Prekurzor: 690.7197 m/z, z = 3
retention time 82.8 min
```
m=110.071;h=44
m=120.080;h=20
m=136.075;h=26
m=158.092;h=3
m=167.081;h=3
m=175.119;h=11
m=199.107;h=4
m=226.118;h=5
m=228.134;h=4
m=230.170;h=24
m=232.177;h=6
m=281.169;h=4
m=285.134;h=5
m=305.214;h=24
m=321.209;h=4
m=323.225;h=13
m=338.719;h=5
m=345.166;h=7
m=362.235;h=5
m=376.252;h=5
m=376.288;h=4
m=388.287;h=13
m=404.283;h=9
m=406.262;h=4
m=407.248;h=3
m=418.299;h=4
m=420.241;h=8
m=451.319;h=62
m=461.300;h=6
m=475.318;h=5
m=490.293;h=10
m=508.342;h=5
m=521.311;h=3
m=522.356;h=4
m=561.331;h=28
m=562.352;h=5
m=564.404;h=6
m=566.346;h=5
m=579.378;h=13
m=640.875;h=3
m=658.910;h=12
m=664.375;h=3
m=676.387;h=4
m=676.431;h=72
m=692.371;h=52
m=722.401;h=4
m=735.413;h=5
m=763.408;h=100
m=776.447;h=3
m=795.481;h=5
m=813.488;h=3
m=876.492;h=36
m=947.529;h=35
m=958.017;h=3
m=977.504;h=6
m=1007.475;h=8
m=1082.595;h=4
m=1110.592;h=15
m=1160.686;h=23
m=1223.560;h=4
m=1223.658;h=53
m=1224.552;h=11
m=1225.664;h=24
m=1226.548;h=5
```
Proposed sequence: [TMTpro]-GQAMAIAYFHPQK[TMTpro] (secure, 99%)
Elemental formula: C83[13C]14H150N20[15N]4O23S | Share of listed intensity explained: 64% | Backbone bonds with an ion: 12 of 12 | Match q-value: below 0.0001 | Source protein: tRNA (uracil-5-)-methyltransferase homolog A (Trmt2a, Q8BNV1)
Fragment ions: 110.071 imm. H | 120.080 imm. F | 136.075 imm. Y | 226.118 internal PQ | 285.134 internal FH | 305.214 tag ion | 338.719 y3(2+) | 362.235 b1 | 407.248 y4(2+) | 451.319 y1 | 490.293 b2 | 561.331 b3 | 562.352 y2-NH3 | 579.378 y2 | 664.375 a4 | 676.431 y3 | 692.371 b4 | 735.413 a5 | 763.408 b5 | 795.481 y4-H2O | 813.488 y4 | 876.492 b6 | 947.529 b7 | 1082.595 a8 | 1110.592 b8

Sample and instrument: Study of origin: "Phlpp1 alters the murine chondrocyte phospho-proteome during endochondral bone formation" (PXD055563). In terms of species, the sample is from Mus musculus. Protease for the digest: trypsin. Instrument: Orbitrap Fusion Lumos.